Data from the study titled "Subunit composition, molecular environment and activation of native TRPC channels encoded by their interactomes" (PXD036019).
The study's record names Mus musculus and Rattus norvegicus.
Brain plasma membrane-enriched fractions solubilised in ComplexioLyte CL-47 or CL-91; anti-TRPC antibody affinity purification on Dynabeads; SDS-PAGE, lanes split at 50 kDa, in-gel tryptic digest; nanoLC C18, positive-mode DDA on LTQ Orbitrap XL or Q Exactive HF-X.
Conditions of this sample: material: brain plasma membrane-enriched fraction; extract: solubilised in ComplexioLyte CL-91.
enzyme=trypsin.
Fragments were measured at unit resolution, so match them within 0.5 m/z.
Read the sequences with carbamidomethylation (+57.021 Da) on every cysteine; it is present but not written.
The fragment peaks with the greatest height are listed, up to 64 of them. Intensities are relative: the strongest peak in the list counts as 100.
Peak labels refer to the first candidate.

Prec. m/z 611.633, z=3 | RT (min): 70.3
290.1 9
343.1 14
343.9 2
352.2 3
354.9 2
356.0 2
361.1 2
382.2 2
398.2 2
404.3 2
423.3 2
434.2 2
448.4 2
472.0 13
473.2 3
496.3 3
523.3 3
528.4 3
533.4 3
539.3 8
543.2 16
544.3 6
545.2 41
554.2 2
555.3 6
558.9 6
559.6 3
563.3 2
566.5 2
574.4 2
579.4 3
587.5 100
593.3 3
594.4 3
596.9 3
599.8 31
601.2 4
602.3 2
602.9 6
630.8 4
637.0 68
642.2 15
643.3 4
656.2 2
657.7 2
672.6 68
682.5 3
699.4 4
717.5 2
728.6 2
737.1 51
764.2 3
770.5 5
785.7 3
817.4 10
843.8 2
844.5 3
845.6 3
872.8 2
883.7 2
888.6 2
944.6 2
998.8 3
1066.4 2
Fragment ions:
- 343.1: b3-H2O
- 361.1: b3
- 472.0: b4-H2O
- 473.2: b4-H2O isotope
- 523.3: y9++
- 539.3: y15-H2O+++ or y15-NH3+++
- 543.2: b5-H2O
- 544.3: b5-H2O isotope
- 545.2: y15+++
- 558.9: y10++
- 566.5: b11++
- 587.5: y11++
- 637.0: y12++
- 642.2: b6-H2O
- 643.3: b6-H2O isotope
- 672.6: y13++
- 737.1: y14++
- 944.6: y8
Proposed sequence: EACEAVGATLETLHFGK
Certainty: very strong
Close rivals: none
Elemental formula: C79H125N21O27S
Calculated monoisotopic mass: 1831.8774 Da
Observed mass: 1831.877 Da
Order taken from the database: E1-A2, L10-E11, T12-K17